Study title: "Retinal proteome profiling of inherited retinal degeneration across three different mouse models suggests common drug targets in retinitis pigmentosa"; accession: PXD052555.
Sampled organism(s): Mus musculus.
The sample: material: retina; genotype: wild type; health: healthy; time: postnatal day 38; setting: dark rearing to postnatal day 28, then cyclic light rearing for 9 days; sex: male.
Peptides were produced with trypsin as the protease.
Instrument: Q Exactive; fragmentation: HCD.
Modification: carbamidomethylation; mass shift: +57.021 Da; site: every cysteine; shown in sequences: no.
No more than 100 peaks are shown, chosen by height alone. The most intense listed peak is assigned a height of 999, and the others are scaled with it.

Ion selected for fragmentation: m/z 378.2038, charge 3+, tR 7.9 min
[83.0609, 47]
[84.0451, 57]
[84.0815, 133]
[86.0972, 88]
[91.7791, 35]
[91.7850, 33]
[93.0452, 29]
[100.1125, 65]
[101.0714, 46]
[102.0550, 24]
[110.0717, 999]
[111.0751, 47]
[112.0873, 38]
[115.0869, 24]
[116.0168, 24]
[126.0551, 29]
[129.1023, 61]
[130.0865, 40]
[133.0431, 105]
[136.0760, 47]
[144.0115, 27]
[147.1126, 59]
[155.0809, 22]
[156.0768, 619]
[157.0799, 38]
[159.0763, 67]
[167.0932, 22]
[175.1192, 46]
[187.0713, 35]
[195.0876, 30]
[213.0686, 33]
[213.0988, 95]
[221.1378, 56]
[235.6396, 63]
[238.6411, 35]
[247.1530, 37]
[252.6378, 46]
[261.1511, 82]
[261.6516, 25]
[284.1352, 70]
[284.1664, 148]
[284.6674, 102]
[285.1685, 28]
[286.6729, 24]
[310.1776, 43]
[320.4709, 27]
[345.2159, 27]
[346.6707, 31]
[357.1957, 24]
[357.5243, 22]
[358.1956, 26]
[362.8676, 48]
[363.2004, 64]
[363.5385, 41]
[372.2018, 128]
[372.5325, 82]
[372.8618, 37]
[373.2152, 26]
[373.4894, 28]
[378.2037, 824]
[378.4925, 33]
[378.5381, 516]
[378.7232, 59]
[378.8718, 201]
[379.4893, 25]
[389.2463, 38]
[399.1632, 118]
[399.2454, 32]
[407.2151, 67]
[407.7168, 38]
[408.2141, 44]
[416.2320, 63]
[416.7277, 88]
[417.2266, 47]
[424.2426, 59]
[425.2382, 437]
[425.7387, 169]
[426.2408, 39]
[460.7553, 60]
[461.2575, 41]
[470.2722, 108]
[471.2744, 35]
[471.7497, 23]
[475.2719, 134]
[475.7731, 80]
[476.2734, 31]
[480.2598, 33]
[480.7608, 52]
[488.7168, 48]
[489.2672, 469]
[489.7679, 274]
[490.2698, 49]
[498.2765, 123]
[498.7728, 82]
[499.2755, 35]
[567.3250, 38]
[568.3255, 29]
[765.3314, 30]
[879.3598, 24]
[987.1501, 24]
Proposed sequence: QRRPPVDAGH - high
Modified residues: none; Calculated mass: 1131.5897 Da; Mass error: -0.1 ppm; Intensity explained: 66%; Cleavages seen: 5 of 9; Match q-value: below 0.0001; Organism: Mus musculus; Precursor neutral mass: 1131.590 Da
Peak annotations:
- imm Q-17, 84.0451
- a1, 101.0714
- imm H, 110.0717
- imm H M+1, 111.0751
- imm R-17, 112.0873
- y1, 156.0768
- y1 M+1, 157.0799
- internal-DA-28, 159.0763
- internal-DA, 187.0713
- y2-18, 195.0876
- y2, 213.0988
- b3^2, 221.1378
- b4-17^2, 261.1511
- b4-17^2 M+1, 261.6516
- y3, 284.1352
- y7^2, 346.6707
- p-18^3, 372.2018
- p-18^3 M+1, 372.5325
- p^3, 378.2037
- p^3 M+1, 378.5381
- p^3 M+2, 378.8718
- y4, 399.1632
- b7-18^2, 416.2320
- b7-17^2, 416.7277
- b7-17^2 M+1, 417.2266
- b3-17, 424.2426
- b7^2, 425.2382
- b7^2 M+1, 425.7387
- b7^2 M+2, 426.2408
- b8^2, 460.7553
- b8^2 M+1, 461.2575
- b9-18^2, 480.2598
- b9^2, 489.2672
- b9^2 M+1, 489.7679
- b9^2 M+2, 490.2698